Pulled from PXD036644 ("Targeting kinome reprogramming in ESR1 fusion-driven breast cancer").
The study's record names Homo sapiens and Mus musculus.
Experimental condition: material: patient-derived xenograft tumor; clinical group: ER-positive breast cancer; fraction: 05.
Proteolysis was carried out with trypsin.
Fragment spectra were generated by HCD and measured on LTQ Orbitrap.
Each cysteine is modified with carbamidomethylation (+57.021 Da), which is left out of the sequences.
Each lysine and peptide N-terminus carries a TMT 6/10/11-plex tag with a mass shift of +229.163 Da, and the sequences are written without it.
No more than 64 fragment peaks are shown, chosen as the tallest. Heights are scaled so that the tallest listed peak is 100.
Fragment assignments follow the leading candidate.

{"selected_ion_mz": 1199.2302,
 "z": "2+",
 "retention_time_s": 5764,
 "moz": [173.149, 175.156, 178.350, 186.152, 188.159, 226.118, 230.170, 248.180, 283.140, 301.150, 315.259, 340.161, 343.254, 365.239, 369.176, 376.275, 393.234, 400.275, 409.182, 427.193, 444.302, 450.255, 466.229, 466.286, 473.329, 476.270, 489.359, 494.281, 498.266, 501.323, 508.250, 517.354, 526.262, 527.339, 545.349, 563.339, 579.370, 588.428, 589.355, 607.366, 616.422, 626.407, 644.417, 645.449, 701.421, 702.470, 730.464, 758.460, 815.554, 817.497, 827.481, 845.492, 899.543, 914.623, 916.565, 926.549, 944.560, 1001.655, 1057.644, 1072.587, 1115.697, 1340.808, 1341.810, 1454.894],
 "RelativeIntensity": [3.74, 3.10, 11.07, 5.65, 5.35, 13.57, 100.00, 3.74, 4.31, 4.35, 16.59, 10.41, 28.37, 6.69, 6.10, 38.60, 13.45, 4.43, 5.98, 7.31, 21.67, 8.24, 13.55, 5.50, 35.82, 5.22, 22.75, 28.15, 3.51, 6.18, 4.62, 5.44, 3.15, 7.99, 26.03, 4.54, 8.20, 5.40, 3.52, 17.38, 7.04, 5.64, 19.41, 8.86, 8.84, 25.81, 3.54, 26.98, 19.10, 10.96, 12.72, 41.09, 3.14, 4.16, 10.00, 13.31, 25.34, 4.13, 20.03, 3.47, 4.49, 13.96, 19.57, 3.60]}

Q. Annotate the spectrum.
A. 376.275 y1, 489.359 y2, 588.428 y3, 645.449 y4, 702.470 y5, 815.554 y6, 914.623 y7, 1001.655 y8, 1115.697 y9, 1340.808 y11, 343.254 b1, 444.302 b2, 545.349 b3, 644.417 b4, 758.460 b5, 845.492 b6, 944.560 b7, 1057.644 b8, 527.339 b3-H2O, 626.407 b4-H2O, 827.481 b6-H2O, 926.549 b7-H2O, 315.259 a1, 517.354 a3, 616.422 a4, 730.464 a5, 817.497 a6, 916.565 a7, 226.118 PQ internal, 283.140 VNS-H2O internal, 301.150 VNS internal, 340.161 PQN internal, 427.193 PQNS internal, 526.262 PQNSV internal, 230.170 tag ion, 1341.810 y11 M+1

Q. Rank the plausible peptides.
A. ITTVNSVLPQNSVLGGVLK - 99%

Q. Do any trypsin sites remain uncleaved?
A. None were missed.

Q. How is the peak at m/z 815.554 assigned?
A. The peak at m/z 815.554 comes from y6, that is, the last 6 residues (LGGVLK), charge 1+.

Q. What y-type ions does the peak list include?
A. y1, y2, y3, y4, y5, y6, y7, y8, y9 and y11.

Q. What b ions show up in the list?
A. b1, b2, b3, b4, b5, b6, b7 and b8.